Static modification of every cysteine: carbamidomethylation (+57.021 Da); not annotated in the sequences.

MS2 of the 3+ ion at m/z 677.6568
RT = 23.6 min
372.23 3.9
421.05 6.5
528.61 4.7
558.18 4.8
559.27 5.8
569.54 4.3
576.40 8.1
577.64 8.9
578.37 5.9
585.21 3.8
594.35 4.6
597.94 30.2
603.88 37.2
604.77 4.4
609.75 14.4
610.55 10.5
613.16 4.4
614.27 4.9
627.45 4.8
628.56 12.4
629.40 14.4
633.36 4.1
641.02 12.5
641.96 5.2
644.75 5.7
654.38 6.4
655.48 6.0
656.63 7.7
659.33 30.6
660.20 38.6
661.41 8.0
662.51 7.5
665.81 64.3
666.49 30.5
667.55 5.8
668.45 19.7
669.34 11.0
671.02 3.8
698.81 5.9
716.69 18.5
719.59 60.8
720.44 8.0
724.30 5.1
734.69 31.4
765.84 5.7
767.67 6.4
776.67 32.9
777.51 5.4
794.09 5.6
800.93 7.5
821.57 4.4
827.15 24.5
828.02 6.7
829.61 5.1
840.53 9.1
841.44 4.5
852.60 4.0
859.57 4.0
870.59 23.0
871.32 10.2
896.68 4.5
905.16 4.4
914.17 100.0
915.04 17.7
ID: GFSSTNPSVVSQPASSDAHR 99%
Modified residues: none
Chemical formula: C84H131N27O32
Theoretical neutral mass: 2029.9453 Da
Precursor mass error: +1.6 ppm
Explained intensity: 33%
Bonds covered: 9 of 19
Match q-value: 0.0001
Protein: Disabled homolog 2 (Dab2, O88797)
Observed mass: 2029.949 Da
Order taken from the database: G1-F2, P7-S8, V10-Q12, P13-S15, S16-R20
Matched peaks: 577.64 y11++, 585.21 y5, 594.35 b6, 609.75 y18+++, 627.45 y12++, 719.59 y14++, 776.67 y15++, 827.15 y16++, 840.53 y8, 841.44 y8 M+1, 870.59 y17++, 914.17 y18++

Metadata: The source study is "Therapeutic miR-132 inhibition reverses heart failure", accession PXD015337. Organism(s): Rattus norvegicus. Protease used: trypsin. Which instrument? Orbitrap Fusion Lumos. Fragments were measured at unit resolution, so match them within 0.5 m/z.